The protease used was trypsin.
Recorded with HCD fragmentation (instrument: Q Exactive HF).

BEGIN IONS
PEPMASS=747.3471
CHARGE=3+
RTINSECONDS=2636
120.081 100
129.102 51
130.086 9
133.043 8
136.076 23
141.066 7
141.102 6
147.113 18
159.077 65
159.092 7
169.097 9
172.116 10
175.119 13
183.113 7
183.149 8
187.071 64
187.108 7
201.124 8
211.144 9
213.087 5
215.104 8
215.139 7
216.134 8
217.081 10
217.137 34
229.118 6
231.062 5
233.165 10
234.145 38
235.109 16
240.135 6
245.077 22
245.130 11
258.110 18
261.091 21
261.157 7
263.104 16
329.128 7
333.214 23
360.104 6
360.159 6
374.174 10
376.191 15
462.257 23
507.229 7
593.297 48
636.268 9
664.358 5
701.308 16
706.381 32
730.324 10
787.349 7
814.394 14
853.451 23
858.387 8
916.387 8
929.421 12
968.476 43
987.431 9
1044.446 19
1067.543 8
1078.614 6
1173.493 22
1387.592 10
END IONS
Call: DAAGEKEIDDEVDFIMEVSK (prob. 99%)
Error: -0.3 ppm | Bonds covered: 15 of 19 | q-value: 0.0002 | Observed mass: 2239.019 Da | Order not fixed by the main ion series: D1-A2, G4-E7
Fragment assignments:
ion	m/z
imm F	120.08
a2	159.08
b2	187.07
y1-H2O	129.10
y5	593.30
y8	968.48
y2	234.15
int. IM-CO	217.14
y6	706.38
y3	333.21
y4	462.26
y7	853.45
int. DE	245.08
b11	1173.49
int. ME	261.09
b10	1044.45
y1	147.11
b3	258.11
int. DF-CO	235.11
b7	701.31
int. DF	263.10
b8	814.39
b9	929.42
int. IM	245.13
int. IME	374.17
b13	1387.59
int. DE-CO	217.08
int. VS-H2O	169.10
y1-NH3	130.09
int. VD	215.10
int. ID-CO	201.12
y9	1067.54
y2-H2O	216.13
int. VS	187.11
int. DFIM	507.23
int. MEV	360.16
int. DDE	360.10
int. ID	229.12
int. DD	231.06